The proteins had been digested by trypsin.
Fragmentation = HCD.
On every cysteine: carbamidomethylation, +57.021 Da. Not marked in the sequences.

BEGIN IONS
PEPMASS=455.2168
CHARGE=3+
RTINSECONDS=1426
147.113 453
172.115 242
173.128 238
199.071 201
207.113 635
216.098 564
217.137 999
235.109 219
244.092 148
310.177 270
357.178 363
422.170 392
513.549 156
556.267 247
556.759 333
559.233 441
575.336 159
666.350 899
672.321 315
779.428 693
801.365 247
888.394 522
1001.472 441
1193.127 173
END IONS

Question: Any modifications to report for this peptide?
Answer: No, none to report.

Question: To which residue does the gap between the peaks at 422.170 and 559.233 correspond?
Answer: Delta = 137.063; match: histidine (H) (residue mass 137.059).

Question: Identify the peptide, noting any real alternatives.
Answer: FSQLSELHCDK
Confidence in the match: 99%

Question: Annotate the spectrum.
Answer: 147.113 = y1; 207.113 = a2; 216.098 = internal SQ; 235.109 = b2; 422.170 = y3; 556.267 = y9-H2O++; 556.759 = y9-NH3++; 559.233 = y4; 672.321 = y5; 801.365 = y6; 888.394 = y7; 1001.472 = y8

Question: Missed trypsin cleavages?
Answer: Missed sites: 0.

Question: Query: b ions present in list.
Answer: b2.

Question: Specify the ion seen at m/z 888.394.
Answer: m/z 888.394 is labelled y7, which refers to the last 7 residues (SELHCDK), charge 1+.